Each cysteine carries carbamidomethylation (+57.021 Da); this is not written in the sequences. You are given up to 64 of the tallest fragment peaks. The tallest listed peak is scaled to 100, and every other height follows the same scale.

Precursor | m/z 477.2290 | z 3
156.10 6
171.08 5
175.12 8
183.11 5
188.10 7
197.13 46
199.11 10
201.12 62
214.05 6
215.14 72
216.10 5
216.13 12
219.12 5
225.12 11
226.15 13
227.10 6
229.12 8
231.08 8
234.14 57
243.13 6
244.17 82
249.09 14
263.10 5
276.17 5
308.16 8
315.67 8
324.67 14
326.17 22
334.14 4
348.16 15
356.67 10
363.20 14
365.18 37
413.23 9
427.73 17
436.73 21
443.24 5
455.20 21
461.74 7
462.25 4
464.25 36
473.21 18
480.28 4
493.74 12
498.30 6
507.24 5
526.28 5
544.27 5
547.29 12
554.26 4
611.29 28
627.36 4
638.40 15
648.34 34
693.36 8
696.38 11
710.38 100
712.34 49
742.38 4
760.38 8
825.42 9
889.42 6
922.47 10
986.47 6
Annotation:
m/z 175.12: y1 +R
m/z 276.17: y2 +T
m/z 413.23: y3 +H
m/z 760.38: y6 +SM[Oxidation]L
m/z 889.42: y7 +E
m/z 986.47: y8 +P
m/z 493.74: y8^2
m/z 229.12: b2 +DI
m/z 696.38: y6-64
m/z 825.42: y7-64
m/z 922.47: y8-64
m/z 461.74: y8-64^2
m/z 201.12: a2
Proposed sequence: DINTPESM[Oxidation]LHTR
Confidence: 90%
Chemical formula: C58H96N18O22S | Calculated mass: 1428.6667 Da | Precursor error: -1.1 ppm | Share of listed intensity explained: 15% | Bonds covered: 7 of 11 | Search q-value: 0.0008 | Protein's organism: Cupriavidus metallidurans | Observed mass: 1428.665 Da

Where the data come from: The sample originates from Cupriavidus metallidurans CH34. Proteins were proteolysed with trypsin. Instrument used: Orbitrap Exploris 480. Fragmentation used: HCD.